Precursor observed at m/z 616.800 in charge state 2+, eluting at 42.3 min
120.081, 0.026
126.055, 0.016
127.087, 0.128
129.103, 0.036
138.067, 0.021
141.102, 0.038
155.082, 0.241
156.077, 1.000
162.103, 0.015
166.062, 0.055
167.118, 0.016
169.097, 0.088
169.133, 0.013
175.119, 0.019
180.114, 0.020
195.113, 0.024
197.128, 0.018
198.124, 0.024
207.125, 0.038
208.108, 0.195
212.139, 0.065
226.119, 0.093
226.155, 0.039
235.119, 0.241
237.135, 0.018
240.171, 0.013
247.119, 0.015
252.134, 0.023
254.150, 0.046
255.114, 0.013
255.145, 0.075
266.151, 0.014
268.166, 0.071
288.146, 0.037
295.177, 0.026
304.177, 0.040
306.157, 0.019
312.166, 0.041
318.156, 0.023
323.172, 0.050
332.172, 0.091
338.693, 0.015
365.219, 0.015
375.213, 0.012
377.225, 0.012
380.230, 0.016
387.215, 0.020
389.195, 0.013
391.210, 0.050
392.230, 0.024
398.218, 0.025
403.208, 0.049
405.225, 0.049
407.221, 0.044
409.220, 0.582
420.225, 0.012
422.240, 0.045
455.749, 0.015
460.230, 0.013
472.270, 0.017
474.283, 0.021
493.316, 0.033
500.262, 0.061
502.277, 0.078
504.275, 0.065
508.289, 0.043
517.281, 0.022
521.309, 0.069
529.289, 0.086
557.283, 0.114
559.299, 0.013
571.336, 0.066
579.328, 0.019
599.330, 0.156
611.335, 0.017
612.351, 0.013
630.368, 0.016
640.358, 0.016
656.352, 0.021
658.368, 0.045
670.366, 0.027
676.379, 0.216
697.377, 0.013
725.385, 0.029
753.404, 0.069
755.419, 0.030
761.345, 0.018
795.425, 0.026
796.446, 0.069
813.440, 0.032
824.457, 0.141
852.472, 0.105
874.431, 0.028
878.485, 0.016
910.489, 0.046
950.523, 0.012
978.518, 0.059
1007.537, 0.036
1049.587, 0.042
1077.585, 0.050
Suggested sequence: NPFLEDNVER 25%
Assigned peaks: immonium F at 120.081 | y(1) at 175.119 | y(4) at 517.281 | y(6) at 761.345 | y(7) at 874.431

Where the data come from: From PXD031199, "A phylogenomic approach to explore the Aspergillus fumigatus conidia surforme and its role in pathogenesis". The digestion used trypsin. Instrument used: Q Exactive HF.